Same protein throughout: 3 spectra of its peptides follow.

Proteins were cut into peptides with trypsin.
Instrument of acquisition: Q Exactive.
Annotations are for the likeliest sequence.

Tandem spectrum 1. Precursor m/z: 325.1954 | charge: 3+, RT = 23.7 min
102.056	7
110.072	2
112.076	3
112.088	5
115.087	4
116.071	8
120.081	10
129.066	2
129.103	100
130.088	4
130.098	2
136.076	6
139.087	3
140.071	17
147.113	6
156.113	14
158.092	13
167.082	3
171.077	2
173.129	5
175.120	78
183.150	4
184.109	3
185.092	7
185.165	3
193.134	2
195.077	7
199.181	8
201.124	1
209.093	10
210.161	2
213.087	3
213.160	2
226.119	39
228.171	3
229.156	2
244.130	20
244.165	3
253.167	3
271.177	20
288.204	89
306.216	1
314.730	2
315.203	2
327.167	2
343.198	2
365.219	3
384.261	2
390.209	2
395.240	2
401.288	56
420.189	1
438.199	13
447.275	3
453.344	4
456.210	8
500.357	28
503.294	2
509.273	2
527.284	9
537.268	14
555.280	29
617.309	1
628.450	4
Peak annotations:
288.204 → y2
175.120 → y1
401.288 → y3
555.280 → b5-H2O
500.357 → y4
271.177 → y2-NH3
244.130 → internal DK
158.092 → y1-NH3
456.210 → b4-H2O
102.056 → a1
112.088 → imm. R-NH3
628.450 → y5
213.087 → b2-H2O
185.165 → internal VI-CO
228.171 → internal KV
384.261 → y3-NH3
213.160 → internal VI
343.198 → internal DKV
314.730 → y5++
306.216 → y5-NH3++
First choice: ETDKVILR [0.99]

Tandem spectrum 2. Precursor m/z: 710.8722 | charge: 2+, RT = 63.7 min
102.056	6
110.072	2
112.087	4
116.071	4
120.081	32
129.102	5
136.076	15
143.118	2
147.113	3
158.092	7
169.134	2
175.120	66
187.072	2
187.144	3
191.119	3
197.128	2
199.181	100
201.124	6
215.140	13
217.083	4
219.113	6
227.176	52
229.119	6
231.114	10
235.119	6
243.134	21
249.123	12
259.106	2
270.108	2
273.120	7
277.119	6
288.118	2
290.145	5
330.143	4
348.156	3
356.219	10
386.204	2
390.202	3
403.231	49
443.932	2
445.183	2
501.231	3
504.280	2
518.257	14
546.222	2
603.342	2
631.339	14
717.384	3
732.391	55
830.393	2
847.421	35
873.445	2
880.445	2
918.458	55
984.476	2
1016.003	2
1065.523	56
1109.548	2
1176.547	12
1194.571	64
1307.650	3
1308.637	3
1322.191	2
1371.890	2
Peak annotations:
199.181 → a2
175.120 → y1
1194.571 → y10
1065.523 → y9
732.391 → y6
918.458 → y8
227.176 → b2
403.231 → y3
847.421 → y7
120.081 → imm. F
243.134 → internal LE
631.339 → y5
518.257 → y4
215.140 → internal TI
249.123 → internal EF-CO
1176.547 → y10-H2O
356.219 → b3
273.120 → y2-NH3
158.092 → y1-NH3
102.056 → imm. E
201.124 → internal ID-CO
277.119 → internal EF
229.119 → internal ID
219.113 → internal FA
290.145 → y2
112.087 → imm. R-NH3
217.083 → internal DT
330.143 → internal EFA-H2O
191.119 → internal FA-CO
501.231 → y4-NH3
390.202 → internal LEF
348.156 → internal EFA
187.144 → internal TI-CO
1307.650 → y11
197.128 → internal TI-H2O
386.204 → y3-NH3
288.118 → internal ADT
830.393 → y7-NH3
270.108 → internal ADT-H2O
187.072 → internal AD
259.106 → internal EF-H2O
First choice: ILEFADTIDLDR [0.99]

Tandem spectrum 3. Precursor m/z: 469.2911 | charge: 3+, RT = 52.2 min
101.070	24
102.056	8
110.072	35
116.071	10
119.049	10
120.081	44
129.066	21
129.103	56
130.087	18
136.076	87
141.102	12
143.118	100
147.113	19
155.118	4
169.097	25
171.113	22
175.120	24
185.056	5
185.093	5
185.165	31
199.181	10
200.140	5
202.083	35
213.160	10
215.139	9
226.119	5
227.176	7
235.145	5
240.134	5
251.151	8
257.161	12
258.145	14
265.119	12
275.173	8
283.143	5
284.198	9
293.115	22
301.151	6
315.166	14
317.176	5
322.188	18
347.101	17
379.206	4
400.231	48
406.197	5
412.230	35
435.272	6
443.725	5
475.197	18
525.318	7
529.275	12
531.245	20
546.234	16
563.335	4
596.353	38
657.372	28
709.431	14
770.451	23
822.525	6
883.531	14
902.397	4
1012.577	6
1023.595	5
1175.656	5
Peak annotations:
143.118 → a2
129.103 → y1-H2O
596.353 → y5
412.230 → y3
110.072 → imm. H
101.070 → imm. Q
171.113 → b2
147.113 → y1
322.188 → internal AIH
130.087 → y1-NH3
709.431 → y6
315.166 → internal SNL
258.145 → y2-NH3
257.161 → y2-H2O
284.198 → b3
275.173 → y2
525.318 → y4
435.272 → internal IAIH
822.525 → y7
301.151 → internal VSN
1023.595 → y9
283.143 → internal VSN-H2O
First choice: GLLVSNLIAIHQK [0.99]
Likely co-fragmented peptide: KAC[Carbamidomethyl]DALGADPAVYELLKEPQR (5+), giving y1 175.120, b2 200.140, y3 400.231, b4 475.197, y4 529.275, b5 546.234, y5 657.372, y6 770.451, y8 1012.577

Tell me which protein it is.
UPF0597 protein HMPREF9195_02031 (HMPREF9195_02031, A0AA87TFR5, Treponema medium).

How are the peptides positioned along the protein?
ILEFADTIDLDR (185-196), GLLVSNLIAIHQK (297-309), ETDKVILR (418-425).

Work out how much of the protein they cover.
33 of 431 amino acid residues (8%).